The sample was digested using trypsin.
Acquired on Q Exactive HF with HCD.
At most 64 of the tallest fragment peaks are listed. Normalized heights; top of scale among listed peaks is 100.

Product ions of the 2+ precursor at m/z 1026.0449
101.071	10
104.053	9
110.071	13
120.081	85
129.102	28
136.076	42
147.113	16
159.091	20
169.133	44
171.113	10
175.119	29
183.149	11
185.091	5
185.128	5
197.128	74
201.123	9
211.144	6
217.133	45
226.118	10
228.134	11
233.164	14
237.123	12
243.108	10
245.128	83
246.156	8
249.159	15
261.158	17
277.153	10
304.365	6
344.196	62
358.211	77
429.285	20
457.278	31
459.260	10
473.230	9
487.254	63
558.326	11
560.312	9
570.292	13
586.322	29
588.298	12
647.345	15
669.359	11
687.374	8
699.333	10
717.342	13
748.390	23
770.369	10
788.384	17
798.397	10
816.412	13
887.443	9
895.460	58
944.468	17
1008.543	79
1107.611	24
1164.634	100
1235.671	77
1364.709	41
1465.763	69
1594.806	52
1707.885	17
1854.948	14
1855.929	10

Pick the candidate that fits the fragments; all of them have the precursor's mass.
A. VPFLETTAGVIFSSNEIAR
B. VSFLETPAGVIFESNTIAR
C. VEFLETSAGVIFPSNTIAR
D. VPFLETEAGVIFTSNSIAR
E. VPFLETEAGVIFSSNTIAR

D
The number of matched b and y ions is 12 for A, 2 for B, 2 for C, 23 for D and 21 for E.

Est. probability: 99%
Peak labels:
175.119 → y1
246.156 → y2
560.312 → y5
647.345 → y6
748.390 → y7
895.460 → y8
1008.543 → y9
1107.611 → y10
1164.634 → y11
1235.671 → y12
1364.709 → y13
1465.763 → y14
1594.806 → y15
1707.885 → y16
1854.948 → y17
197.128 → b2
344.196 → b3
457.278 → b4
586.322 → b5
687.374 → b6
816.412 → b7
887.443 → b8
944.468 → b9
669.359 → b6-H2O
798.397 → b7-H2O
169.133 → a2
429.285 → a4
558.326 → a5
185.128 → IA internal
201.123 → SI internal
217.133 → PF-CO internal
228.134 → AGV internal
233.164 → FL-CO internal
245.128 → PF internal
261.158 → FL internal
358.211 → PFL internal
487.254 → PFLE internal
588.298 → PFLET internal
717.342 → PFLETE internal
120.081 → imm(F)